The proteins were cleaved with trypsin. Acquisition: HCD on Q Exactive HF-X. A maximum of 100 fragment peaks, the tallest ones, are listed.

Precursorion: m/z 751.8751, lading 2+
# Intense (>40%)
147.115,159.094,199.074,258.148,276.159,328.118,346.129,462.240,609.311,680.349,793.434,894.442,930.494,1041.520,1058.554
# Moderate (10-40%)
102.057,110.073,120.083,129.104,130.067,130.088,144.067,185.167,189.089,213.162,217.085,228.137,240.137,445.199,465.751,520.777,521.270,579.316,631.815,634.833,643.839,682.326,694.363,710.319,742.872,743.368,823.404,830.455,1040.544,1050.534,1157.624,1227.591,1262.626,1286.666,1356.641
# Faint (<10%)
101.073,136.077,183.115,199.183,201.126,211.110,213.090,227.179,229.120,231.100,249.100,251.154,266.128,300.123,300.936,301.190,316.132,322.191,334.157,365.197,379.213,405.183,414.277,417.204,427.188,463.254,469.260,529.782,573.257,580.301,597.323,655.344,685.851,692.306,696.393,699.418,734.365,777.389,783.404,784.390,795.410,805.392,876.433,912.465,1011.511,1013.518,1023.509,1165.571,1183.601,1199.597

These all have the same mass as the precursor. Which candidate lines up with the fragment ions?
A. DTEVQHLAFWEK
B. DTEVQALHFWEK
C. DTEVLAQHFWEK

A: DTEVQHLAFWEK.

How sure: near certain, 99%
Fragment ions: 101.073 Q immonium, 102.057 E immonium, 110.073 H immonium, 120.083 F immonium, 129.104 y1-18, 130.088 y1-17, 147.115 y1, 159.094 W immonium, 189.089 a2, 199.074 b2-18, 201.126 internal-EV-28, 211.110 internal-EV-18, 213.090 internal-TE-18, 217.085 b2, 228.137 internal-VQ, 229.120 internal-EV, 231.100 internal-TE, 251.154 internal-HL, 258.148 y2-18, 266.128 internal-QH, 276.159 y2, 316.132 internal-WE, 322.191 internal-HLA, 328.118 b3-18, 334.157 internal-FW, 346.129 b3, 365.197 internal-VQH, 379.213 internal-QHL, 417.204 a4, 427.188 b4-18, 445.199 b4, 462.240 y3, 465.751 y7^2, 469.260 internal-HLAF, 520.777 y8-18^2, 521.270 y8-17^2, 529.782 y8^2, 573.257 b5, 579.316 y9^2, 609.311 y4, 634.833 y10-18^2, 643.839 y10^2, 680.349 y5, 682.326 a6, 685.851 y11-17^2, 692.306 b6-18, 694.363 y11^2, 710.319 b6, 742.872 prec-18^2, 743.368 prec-17^2, 793.434 y6, 795.410 a7, 805.392 b7-18, 823.404 b7, 876.433 b8-18, 894.442 b8, 930.494 y7, 1013.518 a9, 1023.509 b9-18, 1040.544 y8-18, 1041.520 b9, 1058.554 y8, 1157.624 y9, 1199.597 a10, 1227.591 b10, 1286.666 y10, 1356.641 b11